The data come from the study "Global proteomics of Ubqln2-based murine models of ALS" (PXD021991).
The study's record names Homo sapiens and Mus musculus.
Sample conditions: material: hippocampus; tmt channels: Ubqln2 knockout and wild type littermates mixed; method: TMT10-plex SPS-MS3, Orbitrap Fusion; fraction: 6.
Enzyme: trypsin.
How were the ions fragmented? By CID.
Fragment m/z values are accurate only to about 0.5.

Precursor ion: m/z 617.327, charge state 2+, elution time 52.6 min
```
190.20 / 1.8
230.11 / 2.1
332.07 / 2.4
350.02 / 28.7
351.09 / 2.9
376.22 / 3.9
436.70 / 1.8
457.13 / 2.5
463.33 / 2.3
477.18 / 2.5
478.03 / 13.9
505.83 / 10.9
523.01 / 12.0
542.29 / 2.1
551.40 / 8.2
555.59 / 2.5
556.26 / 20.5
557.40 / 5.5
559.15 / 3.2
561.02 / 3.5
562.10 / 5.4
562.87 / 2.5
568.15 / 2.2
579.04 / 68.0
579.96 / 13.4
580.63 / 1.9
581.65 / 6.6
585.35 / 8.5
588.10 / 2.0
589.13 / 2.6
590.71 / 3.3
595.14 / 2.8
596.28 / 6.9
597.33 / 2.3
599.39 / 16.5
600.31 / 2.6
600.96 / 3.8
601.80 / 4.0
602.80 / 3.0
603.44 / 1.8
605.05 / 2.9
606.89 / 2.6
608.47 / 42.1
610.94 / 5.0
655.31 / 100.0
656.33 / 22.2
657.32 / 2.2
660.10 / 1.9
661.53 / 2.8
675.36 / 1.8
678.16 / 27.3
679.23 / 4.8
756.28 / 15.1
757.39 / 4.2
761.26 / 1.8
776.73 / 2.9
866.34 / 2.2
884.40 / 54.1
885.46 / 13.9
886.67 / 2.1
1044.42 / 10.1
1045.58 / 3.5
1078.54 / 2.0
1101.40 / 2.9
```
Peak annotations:
332.07: y3-H2O
350.02: y3
351.09: y3 13C
457.13: b2
478.03: y4
556.26: b3
557.40: b3 13C
561.02: y5-H2O
562.10: y5-NH3
579.04: y5
579.96: y5 13C
608.47: parent-H2O(2+)
655.31: b4
656.33: b4 13C
678.16: y6
679.23: y6 13C
756.28: b5
757.39: b5 13C
866.34: b6-H2O
884.40: b6
885.46: b6 13C
1044.42: b7
1045.58: b7 13C
1101.40: b8
Best candidate: (tmt)-NLVVTQC(cam)GN
Confidence in the match: 0.99
Formula: C48[13C]4H89N14[15N]O17S; Calculated mass: 1232.6386 Da; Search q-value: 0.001; Source protein: Guanylate cyclase soluble subunit beta-1 (Gucy1b1, O54865); Observed mass: 1232.639 Da